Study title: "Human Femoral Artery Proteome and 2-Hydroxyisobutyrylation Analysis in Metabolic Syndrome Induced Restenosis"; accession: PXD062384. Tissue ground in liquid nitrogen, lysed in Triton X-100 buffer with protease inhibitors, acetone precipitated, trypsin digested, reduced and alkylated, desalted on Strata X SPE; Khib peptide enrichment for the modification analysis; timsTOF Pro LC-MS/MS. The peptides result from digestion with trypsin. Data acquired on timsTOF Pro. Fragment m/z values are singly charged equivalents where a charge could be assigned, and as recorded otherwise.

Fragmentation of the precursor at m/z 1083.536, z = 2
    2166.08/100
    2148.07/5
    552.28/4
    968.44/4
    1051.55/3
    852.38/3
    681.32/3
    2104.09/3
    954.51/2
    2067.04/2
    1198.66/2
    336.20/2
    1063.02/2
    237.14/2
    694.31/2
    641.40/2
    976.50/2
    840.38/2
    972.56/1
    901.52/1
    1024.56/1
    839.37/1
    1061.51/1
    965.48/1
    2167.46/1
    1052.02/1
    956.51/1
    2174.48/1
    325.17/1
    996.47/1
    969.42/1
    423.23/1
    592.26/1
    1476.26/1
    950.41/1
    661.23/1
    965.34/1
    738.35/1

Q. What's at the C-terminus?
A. Lysine (K).

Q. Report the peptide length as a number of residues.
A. 20 residues in total.

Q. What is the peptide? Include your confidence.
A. VHVSEEGTEPEAM[Oxidation]LQVLGPK
Confidence in the match: high

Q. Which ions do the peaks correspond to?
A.
b2 237.14
b3 336.20
b4 423.23
b5 552.28
y6 641.40
b6 681.32
b7 738.35
y8 901.52
b9-18 950.41
y18^2+ 965.48
b9 968.44
y9 972.56
prec-64^2+ 1051.55
y11 1198.66
prec 2166.08

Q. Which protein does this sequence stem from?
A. Gelsolin (GSN, P06396), residues 258 to 277.

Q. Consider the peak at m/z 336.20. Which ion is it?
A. Identity of m/z 336.20: b3 - the first 3 residues (VHV), charge 1+.

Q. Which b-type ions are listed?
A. b2, b3, b4, b5, b6, b7 and b9.